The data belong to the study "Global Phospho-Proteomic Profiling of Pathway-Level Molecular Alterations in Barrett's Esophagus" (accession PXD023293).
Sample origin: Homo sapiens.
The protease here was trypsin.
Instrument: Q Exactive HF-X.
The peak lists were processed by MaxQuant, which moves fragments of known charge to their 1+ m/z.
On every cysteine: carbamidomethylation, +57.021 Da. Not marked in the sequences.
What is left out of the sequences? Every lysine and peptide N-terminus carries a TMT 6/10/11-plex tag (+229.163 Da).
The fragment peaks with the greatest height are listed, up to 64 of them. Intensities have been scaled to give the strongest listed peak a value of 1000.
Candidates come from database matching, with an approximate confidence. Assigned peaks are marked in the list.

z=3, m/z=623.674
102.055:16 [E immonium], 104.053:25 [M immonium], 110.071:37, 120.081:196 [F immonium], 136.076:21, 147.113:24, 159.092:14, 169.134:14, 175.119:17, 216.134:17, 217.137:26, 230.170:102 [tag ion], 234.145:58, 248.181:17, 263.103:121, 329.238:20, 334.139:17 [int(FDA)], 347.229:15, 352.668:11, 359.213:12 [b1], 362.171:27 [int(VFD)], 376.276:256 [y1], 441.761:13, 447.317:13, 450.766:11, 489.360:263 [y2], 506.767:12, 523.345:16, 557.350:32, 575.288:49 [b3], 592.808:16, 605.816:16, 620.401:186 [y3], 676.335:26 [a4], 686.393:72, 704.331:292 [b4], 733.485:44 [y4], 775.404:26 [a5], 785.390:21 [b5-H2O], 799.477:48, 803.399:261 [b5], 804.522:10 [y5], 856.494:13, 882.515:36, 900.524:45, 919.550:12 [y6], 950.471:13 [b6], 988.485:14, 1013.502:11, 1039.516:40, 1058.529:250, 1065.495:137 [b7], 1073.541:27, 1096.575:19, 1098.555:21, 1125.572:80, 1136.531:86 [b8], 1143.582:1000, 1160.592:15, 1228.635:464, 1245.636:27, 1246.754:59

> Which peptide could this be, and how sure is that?
1. ESEEVFDALMLK, probability 0.99

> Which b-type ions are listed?
b1, b3, b4, b5, b6, b7 and b8.